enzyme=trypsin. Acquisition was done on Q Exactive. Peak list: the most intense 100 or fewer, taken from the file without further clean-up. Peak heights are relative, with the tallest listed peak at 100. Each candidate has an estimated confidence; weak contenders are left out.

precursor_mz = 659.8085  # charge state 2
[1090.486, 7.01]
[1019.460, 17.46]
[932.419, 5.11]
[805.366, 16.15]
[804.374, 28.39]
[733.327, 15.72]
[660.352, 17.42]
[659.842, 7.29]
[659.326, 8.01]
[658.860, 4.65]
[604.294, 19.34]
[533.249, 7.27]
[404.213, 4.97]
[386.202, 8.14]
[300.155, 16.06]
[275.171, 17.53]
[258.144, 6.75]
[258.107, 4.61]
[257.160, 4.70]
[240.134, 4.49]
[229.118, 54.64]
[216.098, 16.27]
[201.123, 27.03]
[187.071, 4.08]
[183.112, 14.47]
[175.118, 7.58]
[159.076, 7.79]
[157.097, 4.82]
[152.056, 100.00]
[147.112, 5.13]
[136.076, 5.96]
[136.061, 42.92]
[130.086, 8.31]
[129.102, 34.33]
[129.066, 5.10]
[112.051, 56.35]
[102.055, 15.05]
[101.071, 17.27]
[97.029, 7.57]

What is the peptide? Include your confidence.
1. LDASQAEAEEQK	0.99

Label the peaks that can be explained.
147.11 y(1) +K
275.17 y(2) +Q
404.21 y(3) +E
533.25 y(4) +E
604.29 y(5) +A
733.33 y(6) +E
804.37 y(7) +A
932.42 y(8) +Q
1019.46 y(9) +S
1090.49 y(10) +A
229.12 b(2) +LD
300.16 b(3) +A
129.10 y(1)-18
130.09 y(1)-17
257.16 y(2)-18
258.14 y(2)-17
386.20 y(3)-18
201.12 a(2)
159.08 internal AS
187.07 internal DA
216.10 internal SQ
258.11 internal EQ
101.07 imm(Q)
102.06 imm(E)

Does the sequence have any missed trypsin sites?
No site was missed.

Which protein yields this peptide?
Uncharacterized protein (PANT1444_LOCUS2659, A0A7S0E3Z6), residues 308 to 319.

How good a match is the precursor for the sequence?
m/z calculated: 659.8097. Resulting error: -1.8 ppm.

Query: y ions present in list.
y1, y2, y3, y4, y5, y6, y7, y8, y9 and y10.